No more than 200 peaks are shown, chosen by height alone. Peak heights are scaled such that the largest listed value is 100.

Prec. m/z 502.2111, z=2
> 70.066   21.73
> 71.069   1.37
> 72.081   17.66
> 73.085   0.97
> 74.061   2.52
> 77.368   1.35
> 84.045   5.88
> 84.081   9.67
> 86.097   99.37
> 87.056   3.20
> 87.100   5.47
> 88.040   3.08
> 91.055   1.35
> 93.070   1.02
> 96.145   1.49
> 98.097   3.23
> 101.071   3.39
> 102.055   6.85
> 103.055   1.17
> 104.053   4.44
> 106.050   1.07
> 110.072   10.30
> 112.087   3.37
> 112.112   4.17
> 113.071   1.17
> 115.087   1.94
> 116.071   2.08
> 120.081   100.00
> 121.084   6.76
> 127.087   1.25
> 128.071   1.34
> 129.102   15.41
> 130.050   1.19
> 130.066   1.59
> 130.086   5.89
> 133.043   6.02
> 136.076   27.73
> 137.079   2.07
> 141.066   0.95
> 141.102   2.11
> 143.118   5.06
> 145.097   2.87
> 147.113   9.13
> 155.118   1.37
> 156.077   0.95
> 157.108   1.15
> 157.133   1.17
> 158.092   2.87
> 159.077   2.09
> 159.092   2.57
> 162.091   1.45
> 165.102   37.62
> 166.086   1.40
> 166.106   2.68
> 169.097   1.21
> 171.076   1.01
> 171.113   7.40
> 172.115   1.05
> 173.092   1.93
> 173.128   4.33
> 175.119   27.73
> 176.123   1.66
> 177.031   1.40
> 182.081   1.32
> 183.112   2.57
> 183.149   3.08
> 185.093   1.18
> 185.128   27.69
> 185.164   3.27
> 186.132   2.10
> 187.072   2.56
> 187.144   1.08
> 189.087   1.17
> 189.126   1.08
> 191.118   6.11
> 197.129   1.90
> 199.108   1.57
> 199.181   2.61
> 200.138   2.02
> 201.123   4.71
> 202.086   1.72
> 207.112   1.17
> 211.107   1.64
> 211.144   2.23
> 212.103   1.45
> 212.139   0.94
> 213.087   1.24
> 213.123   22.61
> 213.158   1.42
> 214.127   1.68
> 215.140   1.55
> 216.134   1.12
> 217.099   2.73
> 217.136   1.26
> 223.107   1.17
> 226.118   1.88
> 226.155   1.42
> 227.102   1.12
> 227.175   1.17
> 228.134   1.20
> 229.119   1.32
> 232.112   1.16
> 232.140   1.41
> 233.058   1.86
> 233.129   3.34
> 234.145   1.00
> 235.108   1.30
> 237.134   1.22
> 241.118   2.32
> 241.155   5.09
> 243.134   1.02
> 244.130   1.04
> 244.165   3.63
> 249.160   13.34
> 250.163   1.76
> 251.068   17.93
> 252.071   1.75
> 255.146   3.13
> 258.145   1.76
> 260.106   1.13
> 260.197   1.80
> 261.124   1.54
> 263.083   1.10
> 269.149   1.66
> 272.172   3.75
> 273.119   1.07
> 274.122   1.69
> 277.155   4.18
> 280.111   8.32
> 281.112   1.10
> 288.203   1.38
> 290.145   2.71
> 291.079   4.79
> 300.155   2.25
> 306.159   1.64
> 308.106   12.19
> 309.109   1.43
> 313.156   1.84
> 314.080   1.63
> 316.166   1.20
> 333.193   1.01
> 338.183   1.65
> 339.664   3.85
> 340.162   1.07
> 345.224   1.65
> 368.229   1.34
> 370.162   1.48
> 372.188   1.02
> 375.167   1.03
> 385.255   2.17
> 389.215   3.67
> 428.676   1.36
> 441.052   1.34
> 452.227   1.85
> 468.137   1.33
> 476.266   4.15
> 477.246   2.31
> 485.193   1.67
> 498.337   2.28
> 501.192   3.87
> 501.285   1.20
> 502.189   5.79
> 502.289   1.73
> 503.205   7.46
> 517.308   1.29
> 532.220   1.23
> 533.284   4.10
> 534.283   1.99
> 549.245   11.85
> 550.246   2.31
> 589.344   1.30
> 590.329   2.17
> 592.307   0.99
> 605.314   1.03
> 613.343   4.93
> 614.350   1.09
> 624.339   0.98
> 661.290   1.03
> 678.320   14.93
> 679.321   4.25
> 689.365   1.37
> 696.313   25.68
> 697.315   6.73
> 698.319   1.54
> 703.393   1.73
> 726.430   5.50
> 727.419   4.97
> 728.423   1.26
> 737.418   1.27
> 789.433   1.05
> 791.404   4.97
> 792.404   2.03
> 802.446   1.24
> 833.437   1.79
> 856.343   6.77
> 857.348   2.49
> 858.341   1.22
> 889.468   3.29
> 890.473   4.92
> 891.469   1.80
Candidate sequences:
- FC[+57.0215]FC[+57.0215]VDR, fairly confident
Modifications: carbamidomethylation on C2 and carbamidomethylation on C4 | Formula: C43H62N12O12S2 | Monoisotopic mass: 1002.4052 Da | Bonds covered: 6 of 6 | Measured neutral mass: 1002.408 Da | Cleavage: one end was not made by the enzyme | Residues the ladder does not order: none
Fragment matches: 120.08 imm F; 175.12 y1+; 696.31 y5+; 72.08 imm V; 308.11 b2+; 549.25 y4+; 280.11 a2+; 856.34 y6+; 121.08 imm F M+1; 697.32 y5+ M+1; 133.04 imm C(cam); 389.22 y3+; 112.09 imm R-NH3; 88.04 imm D; 158.09 y1-NH3+; 290.15 y2+; 857.35 y6+ M+1; 550.25 y4+ M+1; 176.12 y1+ M+1; 698.32 y5+ M+2; 309.11 b2+ M+1; 428.68 y6++; 468.14 C[+57.0215]FC[+57.0215] internal; 532.22 y4-NH3+; 157.11 y1-H2O+; 281.11 a2+ M+1; 273.12 y2-NH3+; 372.19 y3-NH3+; 73.09 imm V M+1

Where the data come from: The sample: organism: Heteractis magnifica; material: tentacle tissue. Digestion: trypsin. Fragmentation: HCD; instrument: Q Exactive.